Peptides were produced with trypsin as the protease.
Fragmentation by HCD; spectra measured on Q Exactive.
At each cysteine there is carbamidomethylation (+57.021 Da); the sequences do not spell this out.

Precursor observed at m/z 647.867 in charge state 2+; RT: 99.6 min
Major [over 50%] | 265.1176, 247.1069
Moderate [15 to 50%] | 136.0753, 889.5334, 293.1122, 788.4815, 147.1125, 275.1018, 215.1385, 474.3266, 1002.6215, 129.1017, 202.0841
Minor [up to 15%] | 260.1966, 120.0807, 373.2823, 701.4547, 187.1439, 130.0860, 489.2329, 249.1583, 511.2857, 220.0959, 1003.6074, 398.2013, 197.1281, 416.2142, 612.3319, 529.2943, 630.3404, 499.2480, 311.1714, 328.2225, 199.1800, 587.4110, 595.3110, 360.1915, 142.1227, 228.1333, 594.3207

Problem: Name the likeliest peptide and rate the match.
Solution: EYLTSNITLLK
Posterior probability: 0.99

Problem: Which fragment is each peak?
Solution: y1-H2O = 129.1017, y1-NH3 = 130.0860, imm Y = 136.0753, y1 = 147.1125, internal LT-CO = 187.1439, internal LT-H2O = 197.1281, internal LT = 215.1385, internal NI = 228.1333, y2 = 260.1966, a2 = 265.1176, b2-H2O = 275.1018, b2 = 293.1122, internal ITL = 328.2225, y3 = 373.2823, internal LTSN = 416.2142, y4 = 474.3266, b4-H2O = 489.2329, y5 = 587.4110, y6 = 701.4547, y7 = 788.4815, y8 = 889.5334, y9 = 1002.6215

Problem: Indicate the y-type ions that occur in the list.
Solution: y1, y2, y3, y4, y5, y6, y7, y8 and y9.

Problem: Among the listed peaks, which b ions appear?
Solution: b2.

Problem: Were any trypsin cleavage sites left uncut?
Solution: Zero missed sites.